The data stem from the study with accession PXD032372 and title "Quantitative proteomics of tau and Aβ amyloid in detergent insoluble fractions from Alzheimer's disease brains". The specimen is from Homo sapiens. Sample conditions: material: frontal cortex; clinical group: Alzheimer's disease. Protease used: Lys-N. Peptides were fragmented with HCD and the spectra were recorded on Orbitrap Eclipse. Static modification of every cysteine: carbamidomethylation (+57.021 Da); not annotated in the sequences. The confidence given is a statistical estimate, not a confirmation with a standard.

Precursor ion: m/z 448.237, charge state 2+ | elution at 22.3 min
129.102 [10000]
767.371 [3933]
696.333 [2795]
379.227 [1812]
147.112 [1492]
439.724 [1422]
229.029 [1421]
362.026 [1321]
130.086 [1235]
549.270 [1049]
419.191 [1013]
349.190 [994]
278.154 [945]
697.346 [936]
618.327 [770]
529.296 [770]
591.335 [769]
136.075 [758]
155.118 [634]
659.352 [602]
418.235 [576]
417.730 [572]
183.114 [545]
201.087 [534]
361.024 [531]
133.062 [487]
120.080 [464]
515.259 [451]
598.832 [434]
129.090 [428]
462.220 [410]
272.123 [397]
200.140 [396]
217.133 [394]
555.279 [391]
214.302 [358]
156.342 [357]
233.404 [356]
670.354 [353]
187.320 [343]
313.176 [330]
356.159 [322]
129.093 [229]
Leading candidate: KAFAEAMK 99%
Formula: C40H66N10O11S
Calculated monoisotopic mass: 894.4633 Da
Intensity explained: 62%
Cleavages seen: 6 of 7
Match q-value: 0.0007
Protein's organism: Homo sapiens
Order not shown by the fragments: A4-E5
Peak annotations:
mz,ion
147.11,y1
278.15,y2
349.19,y3
549.27,y5
696.33,y6
767.37,y7
200.14,b2
618.33,b6
129.10,y1-H2O
130.09,y1-NH3
183.11,b2-NH3
439.72,prec-NH3^2
272.12,internal AEA
419.19,internal AFAE
120.08,imm F